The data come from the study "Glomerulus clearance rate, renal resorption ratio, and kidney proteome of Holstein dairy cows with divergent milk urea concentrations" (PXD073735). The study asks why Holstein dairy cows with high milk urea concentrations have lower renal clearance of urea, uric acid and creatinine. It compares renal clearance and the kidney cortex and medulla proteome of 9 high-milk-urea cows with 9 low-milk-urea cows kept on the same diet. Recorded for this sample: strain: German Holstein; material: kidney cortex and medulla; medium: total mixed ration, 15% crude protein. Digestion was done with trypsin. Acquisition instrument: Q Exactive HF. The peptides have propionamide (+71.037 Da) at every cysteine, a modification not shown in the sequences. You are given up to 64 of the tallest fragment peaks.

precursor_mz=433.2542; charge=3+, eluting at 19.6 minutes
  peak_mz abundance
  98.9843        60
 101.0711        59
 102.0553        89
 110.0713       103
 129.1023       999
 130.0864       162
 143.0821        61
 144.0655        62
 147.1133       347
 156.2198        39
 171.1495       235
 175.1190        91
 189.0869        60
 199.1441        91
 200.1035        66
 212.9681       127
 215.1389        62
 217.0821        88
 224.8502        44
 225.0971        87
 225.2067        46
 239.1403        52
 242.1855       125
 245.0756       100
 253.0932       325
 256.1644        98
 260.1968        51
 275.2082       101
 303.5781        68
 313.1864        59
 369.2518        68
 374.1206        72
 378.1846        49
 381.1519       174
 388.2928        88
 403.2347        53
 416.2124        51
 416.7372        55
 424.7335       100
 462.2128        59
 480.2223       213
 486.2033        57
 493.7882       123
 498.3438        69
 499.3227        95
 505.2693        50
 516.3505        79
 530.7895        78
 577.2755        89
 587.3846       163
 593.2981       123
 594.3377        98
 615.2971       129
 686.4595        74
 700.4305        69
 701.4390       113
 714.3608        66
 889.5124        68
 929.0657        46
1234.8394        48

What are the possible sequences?
VVNPSTPSQLKK
How sure: 99%

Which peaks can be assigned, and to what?
129.1023	y1-H2O
147.1133	y1
171.1495	a2
130.0864	y1-NH3
275.2082	y2
499.3227	y4-NH3
199.1441	b2
388.2928	y3
516.3505	y4
700.4305	y6
498.3438	y4-H2O
101.0711	Imm-Q
313.1864	b3

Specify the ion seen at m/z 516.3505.
The ion at m/z 516.3505 is y4, corresponding to the last 4 residues (QLKK), charge 1+.